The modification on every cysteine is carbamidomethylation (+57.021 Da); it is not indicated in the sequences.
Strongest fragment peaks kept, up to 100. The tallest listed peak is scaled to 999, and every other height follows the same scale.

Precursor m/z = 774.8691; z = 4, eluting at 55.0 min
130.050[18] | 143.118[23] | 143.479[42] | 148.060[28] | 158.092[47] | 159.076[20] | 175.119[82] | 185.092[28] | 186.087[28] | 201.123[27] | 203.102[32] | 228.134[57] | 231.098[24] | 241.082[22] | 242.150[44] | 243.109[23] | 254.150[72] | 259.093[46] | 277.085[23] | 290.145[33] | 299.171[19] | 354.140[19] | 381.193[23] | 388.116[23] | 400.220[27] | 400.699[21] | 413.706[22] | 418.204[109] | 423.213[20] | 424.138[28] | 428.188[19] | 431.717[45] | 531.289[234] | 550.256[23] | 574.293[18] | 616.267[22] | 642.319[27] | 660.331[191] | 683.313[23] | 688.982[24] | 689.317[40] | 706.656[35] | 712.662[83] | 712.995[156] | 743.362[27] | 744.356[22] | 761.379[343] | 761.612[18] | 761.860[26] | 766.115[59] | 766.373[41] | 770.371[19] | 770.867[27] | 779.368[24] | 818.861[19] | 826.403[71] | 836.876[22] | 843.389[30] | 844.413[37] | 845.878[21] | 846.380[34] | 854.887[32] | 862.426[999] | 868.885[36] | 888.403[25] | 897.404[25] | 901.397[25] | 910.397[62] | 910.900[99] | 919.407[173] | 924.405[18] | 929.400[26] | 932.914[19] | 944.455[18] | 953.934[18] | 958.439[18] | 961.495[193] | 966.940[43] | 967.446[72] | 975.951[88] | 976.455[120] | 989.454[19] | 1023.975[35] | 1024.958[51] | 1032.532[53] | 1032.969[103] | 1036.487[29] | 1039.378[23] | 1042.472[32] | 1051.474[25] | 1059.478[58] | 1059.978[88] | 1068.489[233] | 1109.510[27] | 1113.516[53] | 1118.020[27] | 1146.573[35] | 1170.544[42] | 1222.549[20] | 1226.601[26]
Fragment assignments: {"158.092": "y1-NH3", "159.076": "b2", "175.119": "y1", "185.092": "internal-TT-H2O", "186.087": "internal-NA", "201.123": "internal-VT", "203.102": "internal-TT", "228.134": "internal-NI", "231.098": "internal-TE", "242.150": "internal-LQ", "254.150": "b3-H2O", "290.145": "y2", "299.171": "internal-LNA", "381.193": "y6^2+", "400.220": "b4", "418.204": "y3", "431.717": "y7^2+", "531.289": "y4", "642.319": "y5-H2O", "660.331": "y5", "743.362": "y6-H2O", "761.379": "y6", "770.371": "prec-H2O^4+", "844.413": "y7-H2O", "845.878": "b15-H2O^2+", "846.380": "b15-H2O^2+ 13C", "854.887": "b15^2+", "862.426": "y7", "910.397": "b16-H2O^2+", "910.900": "b16-NH3^2+", "919.407": "b16^2+", "961.495": "y8", "966.940": "b17-H2O^2+", "967.446": "b17-H2O^2+ 13C", "975.951": "b17^2+", "976.455": "b17^2+ 13C", "1032.532": "y9", "1032.969": "b18^2+", "1059.478": "b19-H2O^2+", "1059.978": "b19-NH3^2+", "1068.489": "b19^2+", "1109.510": "b20-NH3^2+", "1118.020": "b20^2+", "1146.573": "y10", "1222.549": "b11"}
Sequence: GTLQTM[+15.9949]M[+15.9949]AENIRDNTELNAVTTELQDR (99%)
Modified residues: oxidation on M6 and oxidation on M7
Formula: C124H210N38O50S2
Monoisotopic mass: 3095.4499 Da
Explained intensity: 71%
Source protein: Chromosome condensation protein dpy-27 (dpy-27, P48996)
Taxon: Caenorhabditis elegans
Neutral mass: 3095.447 Da
Order taken from the database: G1-T2, L3-Q4, T5-I11, R12-T15

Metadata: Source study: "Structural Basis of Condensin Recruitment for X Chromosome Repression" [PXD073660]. Material from Caenorhabditis elegans was analysed. Experimental condition: treatment: BS3 cross-linking; dose: 0.5 mM BS3; extract: in-gel trypsin digest of cross-linked bands. Protein digestion was performed with trypsin. MS used: Orbitrap Ascend.